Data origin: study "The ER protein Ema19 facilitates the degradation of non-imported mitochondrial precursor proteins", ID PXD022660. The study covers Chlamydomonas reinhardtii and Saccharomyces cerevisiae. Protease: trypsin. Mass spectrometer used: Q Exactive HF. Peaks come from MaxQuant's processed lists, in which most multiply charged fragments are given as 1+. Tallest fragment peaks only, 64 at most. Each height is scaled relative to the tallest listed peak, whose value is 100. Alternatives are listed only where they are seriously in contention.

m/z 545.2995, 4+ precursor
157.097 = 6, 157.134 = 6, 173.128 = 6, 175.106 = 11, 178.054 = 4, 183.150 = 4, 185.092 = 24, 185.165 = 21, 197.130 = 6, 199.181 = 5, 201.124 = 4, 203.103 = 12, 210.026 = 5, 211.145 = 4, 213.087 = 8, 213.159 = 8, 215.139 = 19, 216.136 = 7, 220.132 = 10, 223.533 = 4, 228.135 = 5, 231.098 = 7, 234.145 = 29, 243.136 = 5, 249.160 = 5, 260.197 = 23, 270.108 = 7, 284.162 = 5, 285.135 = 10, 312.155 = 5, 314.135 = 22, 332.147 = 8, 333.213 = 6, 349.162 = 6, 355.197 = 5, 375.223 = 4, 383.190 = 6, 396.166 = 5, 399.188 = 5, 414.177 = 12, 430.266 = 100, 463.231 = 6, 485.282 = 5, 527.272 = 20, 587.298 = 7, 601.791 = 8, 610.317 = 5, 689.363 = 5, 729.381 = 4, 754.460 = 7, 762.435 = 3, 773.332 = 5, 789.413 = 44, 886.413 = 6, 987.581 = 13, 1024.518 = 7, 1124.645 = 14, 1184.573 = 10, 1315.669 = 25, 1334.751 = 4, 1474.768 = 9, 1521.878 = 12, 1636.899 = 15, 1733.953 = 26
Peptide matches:
- TTELPDGIQVHGLNSIKDLK | probable, 90%
Modified residues: none; Calculated mass: 2177.1692 Da; Precursor error: -0.1 ppm; Backbone bonds with an ion: 9 of 19; Neutral mass: 2177.169 Da
Peak annotations: 175.106 = a2; 185.092 = b2-H2O; 203.103 = b2; 260.197 = y2; 270.108 = int PDG; 314.135 = b3-H2O; 332.147 = b3; 375.223 = y3; 383.190 = int LPDG; 587.298 = b11-H2O++; 610.317 = int PDGIQV; 729.381 = b14-H2O++; 987.581 = y9; 1124.645 = y10; 1334.751 = y12-NH3; 1521.878 = y14; 1636.899 = y15; 1733.953 = y16